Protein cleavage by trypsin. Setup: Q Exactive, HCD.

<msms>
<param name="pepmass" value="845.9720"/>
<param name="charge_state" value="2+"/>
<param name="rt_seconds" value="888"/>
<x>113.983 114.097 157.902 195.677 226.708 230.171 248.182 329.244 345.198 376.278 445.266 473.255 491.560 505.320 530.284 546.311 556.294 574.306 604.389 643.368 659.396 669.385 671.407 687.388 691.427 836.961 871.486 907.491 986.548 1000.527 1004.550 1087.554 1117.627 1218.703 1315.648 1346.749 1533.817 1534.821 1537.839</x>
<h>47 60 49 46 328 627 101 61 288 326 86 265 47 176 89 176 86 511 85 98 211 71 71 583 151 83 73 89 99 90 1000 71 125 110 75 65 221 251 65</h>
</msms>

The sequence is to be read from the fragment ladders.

The neutral mass of the precursor (m/z 845.9720, 2+) is 1689.929 Da.

y series (read from the C-terminus; start 19.018, water plus a proton):
y1 376.278: +357.260 = K(+229.16)
y2 505.320: +129.042 = E
y3 604.389: +99.069 = V
y4 691.427: +87.038 = S
y6 907.491: +216.064 = a gap, perhaps D + T, or E + S
y7 1004.550: +97.059 = P
y8 1117.627: +113.077 = L/I
y10 1346.749: +229.122 = a gap, perhaps Q + T
Beyond the last y ion, up to the whole peptide (MH+): 344.19 = D with the terminal +229.16

With a proton (1.007) as the starting point, the b ladder from the N-terminus reads:
b1 345.198: +344.191 = D with the terminal +229.16
b2 473.255: +128.057 = Q
b3 574.306: +101.051 = T
b4 687.388: +113.082 = L/I
b6 871.486: +184.098 = a gap, perhaps P + S
b7 1000.527: +129.041 = E
b8 1087.554: +87.027 = S
b10 1315.648: +228.094 = a gap, perhaps D + L/I, or E + V, or M + P, or N + N
Last b ion to MH+ minus water: 357.28 = K(+229.16)

Joining the ladders at b 871.486 and y 907.491: 87.03 = S

The peptide [TMT6plex]-DQTLPSESVEK[TMT6plex] is the match, with a theoretical mass of 1689.919 Da. The masses do not tell L from I, so that choice is not read from the ladders.

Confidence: 0.99
Fragment ions:
| m/z | ion |
|---|---|
| 1004.55 | y7 |
| 230.17 | cleaved tag |
| 687.39 | b4 |
| 574.31 | b3 |
| 376.28 | y1 |
| 345.20 | b1 |
| 473.26 | b2 |
| 659.40 | a4 |
| 546.31 | a3 |
| 505.32 | y2 |
| 691.43 | y4 |
| 1117.63 | y8 |
| 1218.70 | y9 |
| 986.55 | y7-H2O |
| 1000.53 | b7 |
| 907.49 | y6 |
| 556.29 | b3-H2O |
| 445.27 | a2 |
| 604.39 | y3 |
| 836.96 | precursor-H2O(2+) |
| 1315.65 | b10 |
| 871.49 | b6 |
| 669.39 | b4-H2O |
| 1087.55 | b8 |
| 1346.75 | y10 |